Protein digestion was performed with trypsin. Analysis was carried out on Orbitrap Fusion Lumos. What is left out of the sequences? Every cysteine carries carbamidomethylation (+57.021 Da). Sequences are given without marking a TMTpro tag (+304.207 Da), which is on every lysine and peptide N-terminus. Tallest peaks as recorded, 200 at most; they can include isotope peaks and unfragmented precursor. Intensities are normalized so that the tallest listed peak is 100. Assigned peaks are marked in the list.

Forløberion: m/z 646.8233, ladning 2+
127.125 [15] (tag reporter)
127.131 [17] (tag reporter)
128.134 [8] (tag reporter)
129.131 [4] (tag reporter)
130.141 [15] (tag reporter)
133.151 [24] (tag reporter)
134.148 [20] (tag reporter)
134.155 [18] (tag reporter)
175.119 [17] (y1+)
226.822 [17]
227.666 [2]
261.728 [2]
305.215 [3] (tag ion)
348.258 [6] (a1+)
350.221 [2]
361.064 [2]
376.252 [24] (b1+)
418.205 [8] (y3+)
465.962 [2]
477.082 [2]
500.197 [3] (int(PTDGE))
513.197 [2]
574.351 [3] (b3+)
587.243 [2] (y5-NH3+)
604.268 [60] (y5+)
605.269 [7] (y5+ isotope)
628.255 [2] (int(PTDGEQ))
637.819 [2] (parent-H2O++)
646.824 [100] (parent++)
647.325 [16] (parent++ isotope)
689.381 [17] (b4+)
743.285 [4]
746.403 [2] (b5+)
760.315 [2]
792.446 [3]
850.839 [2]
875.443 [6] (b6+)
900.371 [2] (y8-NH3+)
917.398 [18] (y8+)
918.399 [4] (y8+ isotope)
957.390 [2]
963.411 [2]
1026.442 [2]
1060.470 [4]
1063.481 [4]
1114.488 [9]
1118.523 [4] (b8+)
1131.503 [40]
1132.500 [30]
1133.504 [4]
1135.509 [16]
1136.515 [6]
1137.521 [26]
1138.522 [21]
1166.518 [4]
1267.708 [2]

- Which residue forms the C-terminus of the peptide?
  Arginine, symbol R.

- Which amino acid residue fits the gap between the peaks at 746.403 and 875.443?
  Subtraction gives 129.040, which matches the residue mass of glutamate (E) (129.043).

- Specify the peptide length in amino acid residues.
  The peptide has 9 residues.

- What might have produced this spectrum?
  APTDGEQDR
Confidence in the match: firm, 99%

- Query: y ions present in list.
  y1, y3, y5 and y8.

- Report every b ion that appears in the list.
  b1, b3, b4, b5, b6 and b8.

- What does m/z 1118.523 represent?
  m/z 1118.523 represents b8+, namely the first 8 residues (APTDGEQD), charge 1+.

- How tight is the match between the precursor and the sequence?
  The error is -0.7 ppm, given a calculated m/z of 646.8237.